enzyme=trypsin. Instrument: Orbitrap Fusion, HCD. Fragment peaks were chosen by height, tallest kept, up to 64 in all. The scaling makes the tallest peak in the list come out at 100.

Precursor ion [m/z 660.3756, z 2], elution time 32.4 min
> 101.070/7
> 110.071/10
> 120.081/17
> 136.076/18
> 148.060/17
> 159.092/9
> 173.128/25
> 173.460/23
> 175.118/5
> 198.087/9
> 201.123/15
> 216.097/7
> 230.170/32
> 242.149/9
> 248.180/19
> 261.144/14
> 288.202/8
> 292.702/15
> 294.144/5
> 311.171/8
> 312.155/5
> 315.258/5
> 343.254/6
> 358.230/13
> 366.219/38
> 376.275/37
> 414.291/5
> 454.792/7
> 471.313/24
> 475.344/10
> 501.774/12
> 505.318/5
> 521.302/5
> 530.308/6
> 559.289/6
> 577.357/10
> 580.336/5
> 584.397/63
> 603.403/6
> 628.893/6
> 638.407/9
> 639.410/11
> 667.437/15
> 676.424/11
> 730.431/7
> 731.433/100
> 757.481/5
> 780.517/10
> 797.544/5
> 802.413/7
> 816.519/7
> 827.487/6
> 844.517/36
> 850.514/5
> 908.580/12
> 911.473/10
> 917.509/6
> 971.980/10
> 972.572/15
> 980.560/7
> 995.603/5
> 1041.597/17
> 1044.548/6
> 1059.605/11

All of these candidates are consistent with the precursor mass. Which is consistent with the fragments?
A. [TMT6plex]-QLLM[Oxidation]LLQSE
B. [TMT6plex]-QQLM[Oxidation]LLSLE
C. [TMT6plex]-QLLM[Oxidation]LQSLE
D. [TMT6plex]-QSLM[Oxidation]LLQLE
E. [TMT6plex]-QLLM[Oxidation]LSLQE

Option C: [TMT6plex]-QLLM[Oxidation]LQSLE. Matched b and y fragment ions: 6 for A, 5 for B, 9 for C, 4 for D and 6 for E.

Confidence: 0.99
Labelled peaks:
y1 +E: 148.060
y2 +L: 261.144
b1 +[TMT6plex]-Q: 358.230
b2 +L: 471.313
b3 +L: 584.397
b4 +M[Oxidation]: 731.433
b5 +L: 844.517
b6 +Q: 972.572
b7 +S: 1059.605
b4-CH4SO: 667.437
b5-CH4SO: 780.517
b5-NH3: 827.487
b6-CH4SO: 908.580
b7-CH4SO: 995.603
b7-H2O: 1041.597
a5: 816.519
Imm-Q: 101.070
tag ion: 230.170